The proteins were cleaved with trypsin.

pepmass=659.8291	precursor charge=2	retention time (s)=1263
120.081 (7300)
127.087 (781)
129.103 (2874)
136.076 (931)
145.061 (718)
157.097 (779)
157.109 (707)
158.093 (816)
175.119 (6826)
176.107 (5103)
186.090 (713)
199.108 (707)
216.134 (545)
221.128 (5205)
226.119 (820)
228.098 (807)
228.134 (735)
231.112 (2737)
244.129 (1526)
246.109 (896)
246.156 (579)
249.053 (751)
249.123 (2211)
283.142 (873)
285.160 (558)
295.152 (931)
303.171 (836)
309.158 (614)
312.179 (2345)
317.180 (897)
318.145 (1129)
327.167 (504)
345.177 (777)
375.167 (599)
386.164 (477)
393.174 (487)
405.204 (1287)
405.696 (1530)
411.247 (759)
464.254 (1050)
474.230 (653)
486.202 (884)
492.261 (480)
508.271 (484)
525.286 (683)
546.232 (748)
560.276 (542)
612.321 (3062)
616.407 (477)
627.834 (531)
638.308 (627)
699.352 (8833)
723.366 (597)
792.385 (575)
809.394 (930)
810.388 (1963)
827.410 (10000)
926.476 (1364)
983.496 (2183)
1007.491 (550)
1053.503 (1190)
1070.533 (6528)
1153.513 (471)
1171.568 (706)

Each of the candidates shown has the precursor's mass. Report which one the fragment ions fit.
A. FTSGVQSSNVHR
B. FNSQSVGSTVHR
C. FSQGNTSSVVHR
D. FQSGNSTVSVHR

Candidate A: FTSGVQSSNVHR. b and y ions matched to peaks: 15 for A, 5 for B, 5 for C and 5 for D.

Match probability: 0.99
Fragment ions: 175.119 [y1+]; 312.179 [y2+]; 411.247 [y3+]; 525.286 [y4+]; 612.321 [y5+]; 699.352 [y6+]; 827.410 [y7+]; 926.476 [y8+]; 983.496 [y9+]; 492.261 [y9++]; 1070.533 [y10+]; 1171.568 [y11+]; 249.123 [b2+]; 393.174 [b4+]; 1007.491 [b10+]; 157.109 [y1-H2O+]; 158.093 [y1-NH3+]; 295.152 [y2-NH3+]; 508.271 [y4-NH3+]; 809.394 [y7-H2O+]; 810.388 [y7-NH3+]; 405.204 [y7-H2O++]; 405.696 [y7-NH3++]; 1053.503 [y10-NH3+]; 231.112 [b2-H2O+]; 318.145 [b3-H2O+]; 375.167 [b4-H2O+]; 474.230 [b5-H2O+]; 221.128 [a2+]; 129.103 [int. GV-CO]; 145.061 [int. SG]; 157.097 [int. GV]; 226.119 [int. SGV-H2O]; 228.098 [int. TSG-H2O]; 228.134 [int. VQ]; 244.129 [int. SGV]; 246.109 [int. TSG]; 345.177 [int. TSGV]; 120.081 [immonium F]